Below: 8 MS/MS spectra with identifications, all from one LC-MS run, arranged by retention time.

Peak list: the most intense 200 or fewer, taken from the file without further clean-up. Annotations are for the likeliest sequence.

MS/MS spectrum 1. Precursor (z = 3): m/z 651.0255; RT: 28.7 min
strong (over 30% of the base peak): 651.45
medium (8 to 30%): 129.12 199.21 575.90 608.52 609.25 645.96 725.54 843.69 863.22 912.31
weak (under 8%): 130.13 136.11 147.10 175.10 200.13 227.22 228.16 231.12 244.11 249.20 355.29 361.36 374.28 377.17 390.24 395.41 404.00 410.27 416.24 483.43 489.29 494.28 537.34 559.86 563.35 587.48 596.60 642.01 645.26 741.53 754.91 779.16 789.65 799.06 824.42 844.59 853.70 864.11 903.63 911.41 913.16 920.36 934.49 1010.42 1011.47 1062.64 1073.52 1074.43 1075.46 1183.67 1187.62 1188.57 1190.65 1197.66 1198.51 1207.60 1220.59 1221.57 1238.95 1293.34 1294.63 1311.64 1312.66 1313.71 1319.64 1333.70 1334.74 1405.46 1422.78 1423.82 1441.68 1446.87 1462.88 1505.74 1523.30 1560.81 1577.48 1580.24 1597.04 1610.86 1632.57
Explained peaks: 147.10 y1, 374.28 y3, 489.29 y4, 494.28 y9^2, 779.16 y14^2, 843.69 y15^2, 912.31 y16^2, 608.52 y16^3, 395.41 b3, 483.43 b8^2, 1220.59 b11, 1333.70 b12, 789.65 b14^2, 853.70 b15^2, 129.12 y1-H2O, 741.53 y13-H2O^2, 249.20 b2-NH3, 377.17 b3-H2O, 537.34 a5, 645.26 precursor-H2O^3, 1221.57 b11 isotope
Putative peptide: KHEGLERDLAALEDKVK - 0.99
Mass error: +0.6 ppm | Matched intensity: 28% | Bond coverage: 10 of 16 | Species: Mus musculus

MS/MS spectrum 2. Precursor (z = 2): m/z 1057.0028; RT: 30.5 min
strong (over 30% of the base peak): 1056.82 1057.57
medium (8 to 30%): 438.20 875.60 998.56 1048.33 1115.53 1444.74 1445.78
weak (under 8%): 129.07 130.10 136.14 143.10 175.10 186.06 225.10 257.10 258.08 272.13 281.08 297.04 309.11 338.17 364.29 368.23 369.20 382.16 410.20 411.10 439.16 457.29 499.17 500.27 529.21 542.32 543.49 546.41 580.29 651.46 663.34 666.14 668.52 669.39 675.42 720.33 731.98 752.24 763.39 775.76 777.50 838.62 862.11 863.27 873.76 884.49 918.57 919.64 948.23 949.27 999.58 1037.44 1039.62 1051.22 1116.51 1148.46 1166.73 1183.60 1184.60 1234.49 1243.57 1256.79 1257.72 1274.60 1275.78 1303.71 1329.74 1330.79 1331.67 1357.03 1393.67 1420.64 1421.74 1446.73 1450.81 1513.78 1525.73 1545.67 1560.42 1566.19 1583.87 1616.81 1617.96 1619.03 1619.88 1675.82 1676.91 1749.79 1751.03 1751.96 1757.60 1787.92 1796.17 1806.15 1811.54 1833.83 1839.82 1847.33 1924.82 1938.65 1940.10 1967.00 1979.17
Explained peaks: 175.10 y1, 546.41 y4, 675.42 y5, 998.56 y8, 1183.60 y10, 1393.67 y12, 1450.81 y13, 1675.82 y15, 838.62 y15^2, 309.11 b4, 438.20 b5, 663.34 b7, 720.33 b8, 1115.53 b12, 529.21 y4-NH3, 884.49 y7-NH3, 1166.73 y10-NH3, 1420.64 b15-H2O, 281.08 a4, 410.20 a5, 1048.33 precursor-H2O^2, 439.16 b5 isotope, 999.58 y8 isotope, 1116.51 b12 isotope, 1676.91 y15 isotope
Putative peptide: GGGHEPQGPLGQPPEEELER - 0.99
Mass error: +1.8 ppm | Matched intensity: 27% | Bond coverage: 9 of 19 | Species: Mus musculus

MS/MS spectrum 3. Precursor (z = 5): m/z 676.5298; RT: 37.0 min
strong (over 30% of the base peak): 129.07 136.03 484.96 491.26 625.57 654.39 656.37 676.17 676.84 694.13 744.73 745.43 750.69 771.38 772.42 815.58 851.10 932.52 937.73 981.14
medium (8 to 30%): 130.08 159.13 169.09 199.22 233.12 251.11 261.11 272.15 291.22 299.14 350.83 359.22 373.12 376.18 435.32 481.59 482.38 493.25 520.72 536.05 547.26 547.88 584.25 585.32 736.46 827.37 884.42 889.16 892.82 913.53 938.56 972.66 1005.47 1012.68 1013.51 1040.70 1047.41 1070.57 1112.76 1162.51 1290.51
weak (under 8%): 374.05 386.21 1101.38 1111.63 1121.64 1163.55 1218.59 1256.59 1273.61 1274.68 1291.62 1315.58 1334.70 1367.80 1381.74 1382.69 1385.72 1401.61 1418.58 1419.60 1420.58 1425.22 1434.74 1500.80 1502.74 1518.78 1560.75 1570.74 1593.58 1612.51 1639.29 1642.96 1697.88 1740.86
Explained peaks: 291.22 y3, 493.25 y5, 656.37 y6, 771.38 y7, 386.21 y7^2, 884.42 y8, 1047.41 y9, 1162.51 y10, 1290.51 y11, 1418.58 y12, 889.16 y15^2, 937.73 y16^2, 625.57 y16^3, 299.14 b3, 981.14 b18^2, 654.39 b18^3, 129.07 y1-H2O, 1256.59 y22-H2O^2, 169.09 b2-NH3, 136.03 imm(Y), 159.13 imm(W), 1163.55 y10 isotope, 1291.62 y11 isotope, 1419.60 y12 isotope
Putative peptide: QGLLDKHGKPTDNTPATWKQDYIDYSDSGK - 0.90
Mass error: -1.1 ppm | Matched intensity: 36% | Bond coverage: 12 of 29 | Species: Mus musculus

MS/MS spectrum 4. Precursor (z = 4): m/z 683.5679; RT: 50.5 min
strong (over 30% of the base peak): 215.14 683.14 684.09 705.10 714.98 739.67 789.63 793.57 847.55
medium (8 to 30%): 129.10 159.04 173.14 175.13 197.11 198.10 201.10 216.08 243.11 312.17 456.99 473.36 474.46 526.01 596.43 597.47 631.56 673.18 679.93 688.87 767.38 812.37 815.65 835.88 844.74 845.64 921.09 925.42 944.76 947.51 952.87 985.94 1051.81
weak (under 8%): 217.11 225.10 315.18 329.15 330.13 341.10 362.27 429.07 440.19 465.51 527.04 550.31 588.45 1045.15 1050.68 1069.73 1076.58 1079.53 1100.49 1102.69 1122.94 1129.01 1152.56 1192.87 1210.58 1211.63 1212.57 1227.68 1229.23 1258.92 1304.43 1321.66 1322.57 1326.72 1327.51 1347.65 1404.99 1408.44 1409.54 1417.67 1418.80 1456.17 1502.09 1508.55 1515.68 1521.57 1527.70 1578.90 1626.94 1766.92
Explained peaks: 175.13 y1, 705.10 y11^2, 789.63 y13^2, 847.55 y14^2, 793.57 y20^3, 596.43 b5, 812.37 b7, 925.42 b8, 1210.58 b11, 1211.63 b11 isotope
Putative peptide: SEHEISEIIDGLSEQENNEKQM(+15.99)R - 0.99
Mass error: +0.8 ppm | Matched intensity: 22% | Bond coverage: 9 of 22 | Species: Mus musculus

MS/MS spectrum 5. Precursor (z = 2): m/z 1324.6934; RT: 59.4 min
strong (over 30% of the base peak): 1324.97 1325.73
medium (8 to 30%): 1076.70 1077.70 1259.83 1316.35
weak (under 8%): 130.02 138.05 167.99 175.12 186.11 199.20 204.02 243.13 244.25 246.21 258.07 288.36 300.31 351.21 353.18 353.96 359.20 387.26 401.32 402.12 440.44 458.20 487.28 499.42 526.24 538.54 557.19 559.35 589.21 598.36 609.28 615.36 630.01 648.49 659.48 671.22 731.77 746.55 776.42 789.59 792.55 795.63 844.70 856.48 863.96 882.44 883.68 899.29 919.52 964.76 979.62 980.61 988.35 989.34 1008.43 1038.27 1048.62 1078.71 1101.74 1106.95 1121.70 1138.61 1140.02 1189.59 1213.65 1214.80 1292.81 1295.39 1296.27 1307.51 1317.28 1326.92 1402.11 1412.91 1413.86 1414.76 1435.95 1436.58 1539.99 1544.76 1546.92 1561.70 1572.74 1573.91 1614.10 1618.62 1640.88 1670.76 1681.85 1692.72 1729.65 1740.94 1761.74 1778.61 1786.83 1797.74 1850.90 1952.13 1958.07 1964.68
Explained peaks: 175.12 y1, 246.21 y2, 559.35 y5, 882.44 y8, 979.62 y9, 1076.70 y10, 1213.65 y11, 1412.91 y13, 856.48 y16^2, 186.11 b2, 1008.43 b10, 1121.70 b11, 1572.74 b15, 557.19 b6-H2O, 919.52 b9-H2O, 980.61 y9 isotope, 1077.70 y10 isotope, 1214.80 y11 isotope, 1573.91 b15 isotope
Putative peptide: ANSTSNFSQALDKAHPPPLLLAEAR - 0.99
Mass error: +0.2 ppm | Matched intensity: 21% | Bond coverage: 12 of 24 | Species: Mus musculus

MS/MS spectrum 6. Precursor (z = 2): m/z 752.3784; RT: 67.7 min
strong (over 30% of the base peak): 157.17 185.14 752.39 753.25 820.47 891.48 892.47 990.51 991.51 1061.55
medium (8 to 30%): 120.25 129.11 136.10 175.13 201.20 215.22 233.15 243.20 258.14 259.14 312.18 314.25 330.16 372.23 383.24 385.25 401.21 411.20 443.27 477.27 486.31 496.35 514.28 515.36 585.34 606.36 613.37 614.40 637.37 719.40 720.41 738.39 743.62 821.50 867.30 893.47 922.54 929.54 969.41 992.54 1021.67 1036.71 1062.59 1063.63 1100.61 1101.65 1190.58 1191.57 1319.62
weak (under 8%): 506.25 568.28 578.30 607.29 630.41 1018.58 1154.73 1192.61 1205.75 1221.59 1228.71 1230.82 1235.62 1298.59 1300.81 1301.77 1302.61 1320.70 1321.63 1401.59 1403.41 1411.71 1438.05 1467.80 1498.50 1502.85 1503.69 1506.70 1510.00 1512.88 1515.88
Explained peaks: 175.13 y1, 477.27 y4, 606.36 y5, 719.40 y6, 820.47 y7, 411.20 y7^2, 891.48 y8, 990.51 y9, 1061.55 y10, 1190.58 y11, 1319.62 y12, 185.14 b2, 314.25 b3, 443.27 b4, 514.28 b5, 613.37 b6, 496.35 b5-H2O, 157.17 a2, 486.31 a5, 585.34 a6, 743.62 precursor-H2O^2, 515.36 b5 isotope, 607.29 y5 isotope, 720.41 y6 isotope, 821.50 y7 isotope, 892.47 y8 isotope, 991.51 y9 isotope, 1062.59 y10 isotope, 1191.57 y11 isotope, 1320.70 y12 isotope
Putative peptide: ALEEAVATLEAQCR - 0.99
Mass error: +1.6 ppm | Matched intensity: 58% | Bond coverage: 10 of 13 | Species: Mus musculus

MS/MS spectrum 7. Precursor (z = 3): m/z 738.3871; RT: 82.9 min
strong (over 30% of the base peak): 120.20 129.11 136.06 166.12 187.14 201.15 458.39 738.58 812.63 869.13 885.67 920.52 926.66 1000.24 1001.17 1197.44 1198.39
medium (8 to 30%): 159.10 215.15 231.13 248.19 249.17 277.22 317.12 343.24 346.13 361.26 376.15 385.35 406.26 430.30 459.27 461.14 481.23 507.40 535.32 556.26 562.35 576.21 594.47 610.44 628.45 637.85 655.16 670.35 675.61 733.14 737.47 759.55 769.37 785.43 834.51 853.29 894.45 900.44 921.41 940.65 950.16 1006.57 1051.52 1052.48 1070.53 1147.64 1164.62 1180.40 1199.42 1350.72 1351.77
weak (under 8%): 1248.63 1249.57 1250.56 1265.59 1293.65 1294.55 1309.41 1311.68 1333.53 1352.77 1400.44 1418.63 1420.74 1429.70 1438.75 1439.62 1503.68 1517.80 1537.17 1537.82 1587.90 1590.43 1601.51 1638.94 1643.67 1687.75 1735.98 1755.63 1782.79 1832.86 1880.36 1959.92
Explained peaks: 248.19 y2, 361.26 y3, 759.55 y6, 481.23 y8^2, 1293.65 y11, 1350.72 y12, 769.37 y14^2, 812.63 y15^2, 869.13 y16^2, 926.66 y17^2, 1000.24 y18^2, 215.15 b2, 920.52 b9, 670.35 b13^2, 129.11 y1-H2O, 231.13 y2-NH3, 343.24 y3-H2O, 1333.53 y12-NH3, 187.14 a2, 562.35 a5, 1311.68 a13, 120.20 imm(F), 1294.55 y11 isotope, 1351.77 y12 isotope
Putative peptide: TIFDLSSVGFQGSDRLELTK - 0.99
Mass error: +0.9 ppm | Matched intensity: 34% | Bond coverage: 12 of 19 | Species: Mus musculus

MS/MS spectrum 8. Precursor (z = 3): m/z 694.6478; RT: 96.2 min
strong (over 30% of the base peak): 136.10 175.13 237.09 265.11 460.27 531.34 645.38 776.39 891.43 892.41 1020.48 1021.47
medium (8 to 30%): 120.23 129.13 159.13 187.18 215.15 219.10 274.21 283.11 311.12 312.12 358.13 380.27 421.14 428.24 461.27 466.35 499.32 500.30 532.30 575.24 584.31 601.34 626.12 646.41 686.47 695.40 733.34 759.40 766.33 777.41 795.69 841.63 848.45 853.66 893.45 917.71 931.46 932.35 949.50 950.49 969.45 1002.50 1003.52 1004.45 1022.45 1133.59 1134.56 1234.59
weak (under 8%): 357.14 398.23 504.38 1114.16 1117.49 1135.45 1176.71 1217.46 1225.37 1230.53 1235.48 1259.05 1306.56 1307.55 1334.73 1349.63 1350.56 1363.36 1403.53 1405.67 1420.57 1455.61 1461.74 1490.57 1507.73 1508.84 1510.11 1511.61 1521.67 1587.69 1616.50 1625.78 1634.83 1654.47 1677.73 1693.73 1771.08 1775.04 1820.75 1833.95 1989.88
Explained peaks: 175.13 y1, 274.21 y2, 460.27 y3, 531.34 y4, 645.38 y5, 776.39 y6, 891.43 y7, 1020.48 y8, 1133.59 y9, 1234.59 y10, 1349.63 y11, 1507.73 y13, 265.11 b2, 428.24 b3, 575.24 b4, 733.34 b6, 848.45 b7, 949.50 b8, 1306.56 b11, 759.40 y6-NH3, 1002.50 y8-H2O, 931.46 b8-H2O, 466.35 b8-H2O^2, 237.09 a2, 120.23 imm(F), 136.10 imm(Y), 159.13 imm(W), 461.27 y3 isotope, 532.30 y4 isotope, 646.41 y5 isotope, 892.41 y7 isotope, 950.49 b8 isotope, 1021.47 y8 isotope, 1134.56 y9 isotope, 1235.48 y10 isotope, 1307.55 b11 isotope, 1350.56 y11 isotope
Putative peptide: TYYFSADTLEDMNAWVR - 0.99
Mass error: +0.7 ppm | Matched intensity: 67% | Bond coverage: 14 of 16 | Species: Mus musculus

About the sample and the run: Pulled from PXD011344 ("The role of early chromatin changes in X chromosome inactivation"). Source organism: Mus musculus. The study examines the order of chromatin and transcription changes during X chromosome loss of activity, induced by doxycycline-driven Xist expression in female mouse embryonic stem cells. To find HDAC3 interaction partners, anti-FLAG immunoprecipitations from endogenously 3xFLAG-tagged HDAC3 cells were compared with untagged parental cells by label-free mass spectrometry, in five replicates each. Nuclear extracts, anti-FLAG M2 magnetic bead IP, on-bead trypsin/LysC digestion, C18 StageTip desalting; nano-LC on 50 cm C18 column, 100 min gradient, Orbitrap Fusion with HCD fragmentation and ion trap MS2; label-free quantification. The sample: strain: TX1072 female embryonic stem cell line or derived clone; material: embryonic stem cell nuclear extract; extract: anti-FLAG immunoprecipitation, on-bead digest. Protein cleavage by trypsin. Fragmentation by HCD; spectra measured on Orbitrap Fusion. Fragment masses are of low resolution, good to about 0.5 m/z.